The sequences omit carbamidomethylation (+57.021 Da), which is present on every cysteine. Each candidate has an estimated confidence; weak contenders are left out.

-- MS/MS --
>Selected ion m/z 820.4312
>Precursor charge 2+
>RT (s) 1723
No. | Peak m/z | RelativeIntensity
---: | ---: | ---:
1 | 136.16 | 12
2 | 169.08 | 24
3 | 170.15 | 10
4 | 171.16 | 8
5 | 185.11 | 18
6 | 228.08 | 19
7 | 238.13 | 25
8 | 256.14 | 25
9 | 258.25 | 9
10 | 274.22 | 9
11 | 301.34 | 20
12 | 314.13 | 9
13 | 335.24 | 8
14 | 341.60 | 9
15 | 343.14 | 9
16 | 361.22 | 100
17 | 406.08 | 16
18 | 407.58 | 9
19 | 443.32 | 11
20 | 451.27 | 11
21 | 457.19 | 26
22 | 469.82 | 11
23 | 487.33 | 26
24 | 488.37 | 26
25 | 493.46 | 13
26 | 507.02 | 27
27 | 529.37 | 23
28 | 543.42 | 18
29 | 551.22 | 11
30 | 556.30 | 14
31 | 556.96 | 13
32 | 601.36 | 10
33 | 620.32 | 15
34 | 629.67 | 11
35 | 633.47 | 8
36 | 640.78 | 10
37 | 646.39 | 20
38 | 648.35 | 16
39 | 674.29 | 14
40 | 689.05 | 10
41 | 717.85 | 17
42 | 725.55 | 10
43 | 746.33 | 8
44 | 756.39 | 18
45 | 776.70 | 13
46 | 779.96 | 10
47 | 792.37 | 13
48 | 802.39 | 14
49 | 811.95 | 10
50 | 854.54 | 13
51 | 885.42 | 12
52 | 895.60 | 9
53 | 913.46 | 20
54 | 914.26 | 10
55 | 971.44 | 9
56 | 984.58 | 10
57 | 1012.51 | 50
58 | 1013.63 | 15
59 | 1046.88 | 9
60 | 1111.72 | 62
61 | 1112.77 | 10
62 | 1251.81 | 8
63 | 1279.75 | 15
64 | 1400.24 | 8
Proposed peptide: VASGPVHGAHVVPAPSAS
Probability: 99%
Could also be: none
Modifications: none
Elemental formula: C72H114N22O22
Theoretical neutral mass: 1638.8478 Da
Error: +0.0 ppm
Intensity explained: 37%
Backbone bonds with an ion: 8 of 17
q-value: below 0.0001
Protein: 4-diphosphocytidyl-2-C-methyl-D-erythritol kinase (ispE, A0R3D7)
Location: 305-322
Species: Mycolicibacterium smegmatis
Residues whose order the peaks leave open: V1-A2, G4-H7, G8-H10, P13-A14, S16-S18
Peak identities: 361.22: y4; 1111.72: b12; 1012.51: b11; 529.37: y6; 913.46: b10; 648.35: b7; 620.32: a7; 1279.75: b14; 1013.63: b11 iso1; 556.30: b12²⁺ or y12-H2O²⁺; 1112.77: b12 iso1; 689.05: b15²⁺; 914.26: b10 iso1; 984.58: a11; 258.25: b3; 171.16: b2; 1251.81: a14

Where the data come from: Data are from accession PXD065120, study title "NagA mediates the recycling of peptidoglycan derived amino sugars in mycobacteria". The sample was taken from Mycolicibacterium smegmatis. Recorded for this sample: material: whole cells; medium: Middlebrook 7H9; time: mid-exponential phase (OD600 0.8); genotype: wild type. The peptides result from digestion with trypsin. The instrument was Orbitrap Fusion. Fragment masses are of low resolution, good to about 0.5 m/z.